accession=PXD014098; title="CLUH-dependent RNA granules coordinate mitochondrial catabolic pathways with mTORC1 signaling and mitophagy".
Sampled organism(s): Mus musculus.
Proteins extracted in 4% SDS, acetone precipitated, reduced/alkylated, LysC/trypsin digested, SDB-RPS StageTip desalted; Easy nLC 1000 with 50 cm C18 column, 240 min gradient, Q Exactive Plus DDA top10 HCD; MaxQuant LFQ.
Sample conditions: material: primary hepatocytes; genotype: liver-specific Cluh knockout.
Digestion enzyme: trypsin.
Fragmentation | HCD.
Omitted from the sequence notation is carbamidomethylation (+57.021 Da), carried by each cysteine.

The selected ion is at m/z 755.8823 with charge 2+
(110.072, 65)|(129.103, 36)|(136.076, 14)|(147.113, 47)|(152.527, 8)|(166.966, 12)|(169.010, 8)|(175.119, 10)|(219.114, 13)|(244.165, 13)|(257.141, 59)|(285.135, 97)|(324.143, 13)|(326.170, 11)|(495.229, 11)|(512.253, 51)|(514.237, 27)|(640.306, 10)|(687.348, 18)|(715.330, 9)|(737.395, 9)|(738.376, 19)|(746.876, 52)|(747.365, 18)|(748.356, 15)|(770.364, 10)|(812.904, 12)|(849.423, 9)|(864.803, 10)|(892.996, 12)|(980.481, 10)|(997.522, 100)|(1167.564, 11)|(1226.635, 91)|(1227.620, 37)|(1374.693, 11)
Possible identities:
1. HFTQPHVQDFVR, 90%
Elemental formula: C69H99N21O18; Calculated monoisotopic mass: 1509.7477 Da; Error: +1.6 ppm; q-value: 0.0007; Protein: Malonate--CoA ligase ACSF3, mitochondrial (Acsf3, Q3URE1); Residues: 307-318
Assigned peaks:
(110.072, 65) = H immonium|(129.103, 36) = ?|(136.076, 14) = ?|(147.113, 47) = ?|(152.527, 8) = ?|(166.966, 12) = ?|(169.010, 8) = ?|(175.119, 10) = y1|(219.114, 13) = ?|(244.165, 13) = ?|(257.141, 59) = a2|(285.135, 97) = b2|(324.143, 13) = ?|(326.170, 11) = ?|(495.229, 11) = ?|(512.253, 51) = ?|(514.237, 27) = b4|(640.306, 10) = ?|(687.348, 18) = y11^2|(715.330, 9) = ?|(737.395, 9) = ?|(738.376, 19) = ?|(746.876, 52) = precursor-H2O^2|(747.365, 18) = precursor-NH3^2|(748.356, 15) = b6|(770.364, 10) = ?|(812.904, 12) = ?|(849.423, 9) = ?|(864.803, 10) = ?|(892.996, 12) = ?|(980.481, 10) = y8-NH3|(997.522, 100) = y8|(1167.564, 11) = ?|(1226.635, 91) = y10|(1227.620, 37) = ?|(1374.693, 11) = ?